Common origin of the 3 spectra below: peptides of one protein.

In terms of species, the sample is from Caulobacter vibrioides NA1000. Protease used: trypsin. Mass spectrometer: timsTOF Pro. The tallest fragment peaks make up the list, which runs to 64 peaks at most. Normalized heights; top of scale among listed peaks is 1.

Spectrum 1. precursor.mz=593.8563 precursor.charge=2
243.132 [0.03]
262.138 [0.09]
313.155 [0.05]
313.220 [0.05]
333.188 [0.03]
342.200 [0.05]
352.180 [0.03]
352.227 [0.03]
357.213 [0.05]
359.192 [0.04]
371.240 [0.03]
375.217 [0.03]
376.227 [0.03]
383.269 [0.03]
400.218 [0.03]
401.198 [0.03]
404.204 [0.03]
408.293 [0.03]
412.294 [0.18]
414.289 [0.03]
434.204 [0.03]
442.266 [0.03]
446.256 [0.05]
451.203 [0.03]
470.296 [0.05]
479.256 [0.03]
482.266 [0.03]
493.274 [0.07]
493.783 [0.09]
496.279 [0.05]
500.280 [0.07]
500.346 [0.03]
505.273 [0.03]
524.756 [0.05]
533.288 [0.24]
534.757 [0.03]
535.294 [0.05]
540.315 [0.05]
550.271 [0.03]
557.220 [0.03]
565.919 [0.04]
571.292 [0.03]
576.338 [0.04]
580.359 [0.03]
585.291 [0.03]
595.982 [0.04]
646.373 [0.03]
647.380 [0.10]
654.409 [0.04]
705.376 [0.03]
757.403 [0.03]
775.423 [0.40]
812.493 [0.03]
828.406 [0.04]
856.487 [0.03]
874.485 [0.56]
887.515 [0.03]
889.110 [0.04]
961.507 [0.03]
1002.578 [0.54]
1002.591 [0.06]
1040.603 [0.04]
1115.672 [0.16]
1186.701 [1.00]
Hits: {"ALKVELSALDK": 0.99}
Peaks accounted for: 1186.701 -> prec; 874.485 -> y8; 1002.578 -> y9; 775.423 -> y7; 533.288 -> y5; 412.294 -> b4; 1115.672 -> y10; 262.138 -> y2; 493.274 -> y9-NH3++; 446.256 -> y4; 313.220 -> b3; 357.213 -> y3-H2O; 470.296 -> internal LKVE; 342.200 -> internal VEL; 654.409 -> b6; 1040.603 -> b10; 856.487 -> y8-H2O; 375.217 -> y3; 243.132 -> internal EL; 646.373 -> y6; 812.493 -> b8; 401.198 -> internal ELSA; 757.403 -> y7-H2O

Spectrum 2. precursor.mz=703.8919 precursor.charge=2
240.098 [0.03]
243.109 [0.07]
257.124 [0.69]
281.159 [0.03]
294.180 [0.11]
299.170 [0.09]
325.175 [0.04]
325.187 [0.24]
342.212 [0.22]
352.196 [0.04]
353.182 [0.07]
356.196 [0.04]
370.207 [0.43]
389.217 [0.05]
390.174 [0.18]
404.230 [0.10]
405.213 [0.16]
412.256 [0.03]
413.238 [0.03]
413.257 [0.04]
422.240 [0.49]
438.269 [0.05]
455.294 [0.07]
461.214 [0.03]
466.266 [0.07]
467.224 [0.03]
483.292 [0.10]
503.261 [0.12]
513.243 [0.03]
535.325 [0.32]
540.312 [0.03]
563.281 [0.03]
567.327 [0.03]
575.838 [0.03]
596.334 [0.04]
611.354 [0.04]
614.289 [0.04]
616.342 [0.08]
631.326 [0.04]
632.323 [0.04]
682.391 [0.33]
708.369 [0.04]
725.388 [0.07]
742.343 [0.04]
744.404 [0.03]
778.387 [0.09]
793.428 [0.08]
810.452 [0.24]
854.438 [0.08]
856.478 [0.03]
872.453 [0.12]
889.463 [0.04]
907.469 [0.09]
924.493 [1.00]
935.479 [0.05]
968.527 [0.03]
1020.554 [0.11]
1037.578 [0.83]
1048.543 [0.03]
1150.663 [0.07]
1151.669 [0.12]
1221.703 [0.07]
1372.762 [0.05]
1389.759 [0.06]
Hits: {"ANALINQFIQFK": 0.99}
Peaks accounted for: 924.493 -> y7; 1037.578 -> y8; 257.124 -> b3; 422.240 -> y3; 370.207 -> b4; 682.391 -> y5; 535.325 -> y4; 810.452 -> y6; 342.212 -> a4; 390.174 -> internal NQF; 405.213 -> y3-NH3; 872.453 -> b8; 503.261 -> internal INQF; 1020.554 -> y8-NH3; 294.180 -> y2; 404.230 -> y3-H2O; 483.292 -> b5; 299.170 -> internal NAL; 907.469 -> y7-NH3; 793.428 -> y6-NH3; 854.438 -> b8-H2O; 1150.663 -> y9; 455.294 -> a5; 1221.703 -> y10; 353.182 -> b4-NH3; 243.109 -> internal NQ; 466.266 -> b5-NH3; 725.388 -> b7; 389.217 -> internal QFI; 708.369 -> b7-NH3; 352.196 -> b4-H2O; 611.354 -> y10++; 240.098 -> b3-NH3; 968.527 -> b9-NH3; 567.327 -> y9-NH3++; 412.256 -> internal NALI; 575.838 -> y9++

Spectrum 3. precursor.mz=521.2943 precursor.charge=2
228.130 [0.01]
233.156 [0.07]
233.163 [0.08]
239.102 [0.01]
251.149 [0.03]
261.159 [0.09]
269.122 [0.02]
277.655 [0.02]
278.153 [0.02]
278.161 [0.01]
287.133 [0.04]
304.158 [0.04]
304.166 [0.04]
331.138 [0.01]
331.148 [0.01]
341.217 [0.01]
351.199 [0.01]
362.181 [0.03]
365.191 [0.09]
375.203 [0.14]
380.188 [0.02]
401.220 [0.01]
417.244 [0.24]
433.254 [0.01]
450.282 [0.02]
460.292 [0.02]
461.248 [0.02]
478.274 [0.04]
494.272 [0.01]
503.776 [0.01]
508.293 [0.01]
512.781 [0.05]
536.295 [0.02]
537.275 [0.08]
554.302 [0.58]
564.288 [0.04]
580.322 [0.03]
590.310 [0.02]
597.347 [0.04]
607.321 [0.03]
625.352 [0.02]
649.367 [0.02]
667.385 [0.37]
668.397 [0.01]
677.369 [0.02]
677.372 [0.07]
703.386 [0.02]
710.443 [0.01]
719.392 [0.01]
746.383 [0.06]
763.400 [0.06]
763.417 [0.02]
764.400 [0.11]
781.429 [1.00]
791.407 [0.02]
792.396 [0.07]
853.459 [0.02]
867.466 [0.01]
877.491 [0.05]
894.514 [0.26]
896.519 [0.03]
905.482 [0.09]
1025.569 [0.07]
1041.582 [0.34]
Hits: {"FLNLHLER": 0.99}
Peaks accounted for: 781.429 -> y6; 554.302 -> y4; 667.385 -> y5; 1041.582 -> prec; 894.514 -> y7; 417.244 -> y3; 375.203 -> b3; 764.400 -> y6-NH3; 261.159 -> b2; 365.191 -> internal NLH; 537.275 -> y4-NH3; 233.163 -> a2; 512.781 -> prec-NH3++; 877.491 -> y7-NH3; 597.347 -> a5; 304.158 -> y2; 304.166 -> b5-H2O++; 478.274 -> internal LNLH; 287.133 -> y2-NH3; 251.149 -> internal LH; 277.655 -> y4++; 625.352 -> b5; 536.295 -> y4-H2O; 763.417 -> y6-H2O; 867.466 -> b7; 341.217 -> internal LNL

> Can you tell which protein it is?
Type I secretion protein CdzA, transmembrane ATPase/peptidase (cdzA, A0A0H3C646).

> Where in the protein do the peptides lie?
ALKVELSALDK (89-99), ANALINQFIQFK (454-465), FLNLHLER (466-473).

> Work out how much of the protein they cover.
The covered part amounts to 31 of 726 residues (4%).